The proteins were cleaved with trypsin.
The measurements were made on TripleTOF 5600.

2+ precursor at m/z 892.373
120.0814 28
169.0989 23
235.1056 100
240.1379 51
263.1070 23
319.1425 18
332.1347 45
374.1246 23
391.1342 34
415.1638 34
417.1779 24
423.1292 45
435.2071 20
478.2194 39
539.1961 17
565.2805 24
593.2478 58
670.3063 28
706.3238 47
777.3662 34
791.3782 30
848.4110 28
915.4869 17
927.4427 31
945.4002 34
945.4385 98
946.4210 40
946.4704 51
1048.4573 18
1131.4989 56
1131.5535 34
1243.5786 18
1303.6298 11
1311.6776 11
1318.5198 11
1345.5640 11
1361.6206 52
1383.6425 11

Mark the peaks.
[(120.0814, "F immonium"), (169.0989, "internal-PA"), (235.1056, "a2"), (240.1379, "internal-PAA"), (263.1070, "b2"), (391.1342, "internal-C[Carbamidomethyl]TE"), (417.1779, "internal-TEW"), (423.1292, "b3"), (478.2194, "y4"), (593.2478, "y5"), (706.3238, "y6"), (777.3662, "y7"), (848.4110, "y8"), (927.4427, "y9-H2O"), (945.4385, "y9"), (1131.5535, "y10"), (1243.5786, "y11-NH3"), (1361.6206, "y12")]

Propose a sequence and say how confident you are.
DFC[Carbamidomethyl]TEWPAALDSDEK, probability 99%

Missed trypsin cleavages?
Count: 0.

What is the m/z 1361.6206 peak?
The annotation at m/z 1361.6206 is y12, which stands for the last 12 residues (TEWPAALDSDEK), charge 1+.